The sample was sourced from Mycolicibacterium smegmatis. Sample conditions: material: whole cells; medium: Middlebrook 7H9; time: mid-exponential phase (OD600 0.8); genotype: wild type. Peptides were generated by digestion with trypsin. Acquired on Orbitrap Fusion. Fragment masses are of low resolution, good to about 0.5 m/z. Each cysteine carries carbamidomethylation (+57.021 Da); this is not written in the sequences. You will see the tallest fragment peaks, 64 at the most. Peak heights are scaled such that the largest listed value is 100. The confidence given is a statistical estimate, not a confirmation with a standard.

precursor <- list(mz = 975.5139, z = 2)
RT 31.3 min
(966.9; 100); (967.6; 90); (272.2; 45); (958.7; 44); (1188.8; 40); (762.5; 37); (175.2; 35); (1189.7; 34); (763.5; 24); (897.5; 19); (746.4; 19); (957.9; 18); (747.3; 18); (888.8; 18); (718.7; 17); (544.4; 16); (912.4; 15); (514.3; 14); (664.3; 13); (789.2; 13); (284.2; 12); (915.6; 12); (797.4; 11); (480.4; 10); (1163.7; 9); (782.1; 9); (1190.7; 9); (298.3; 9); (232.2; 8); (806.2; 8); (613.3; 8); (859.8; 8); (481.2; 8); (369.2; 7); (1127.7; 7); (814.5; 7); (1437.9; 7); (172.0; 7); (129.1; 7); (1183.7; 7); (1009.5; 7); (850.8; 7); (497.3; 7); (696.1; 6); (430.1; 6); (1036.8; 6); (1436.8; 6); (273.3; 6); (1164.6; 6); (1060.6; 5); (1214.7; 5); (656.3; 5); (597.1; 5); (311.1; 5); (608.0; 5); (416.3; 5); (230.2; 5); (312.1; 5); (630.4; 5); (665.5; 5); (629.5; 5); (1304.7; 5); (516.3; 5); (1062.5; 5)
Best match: QATGRPNVIVFHGGFHGR (high, 99%)
Error: +0.0 ppm
Backbone bonds with an ion: 9 of 17
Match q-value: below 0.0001
Precursor neutral mass: 1949.013 Da
Order not fixed by the main ion series: Q1-G4, P6-V10
Explained peaks:
* 172.0 = a2
* 175.2 = y1
* 232.2 = y2
* 284.2 = b3-NH3
* 369.2 = y3
* 497.3 = b5-NH3
* 514.3 = b5
* 516.3 = y4
* 613.3 = y6-NH3 or y11^2
* 630.4 = y6
* 718.7 = y13^2
* 797.4 = y14^2
* 888.8 = b17^2
* 897.5 = y8-NH3
* 966.9 = p-H2O^2
* 1036.8 = b10
* 1183.7 = b11
* 1436.8 = y13
* 1437.9 = y13 iso1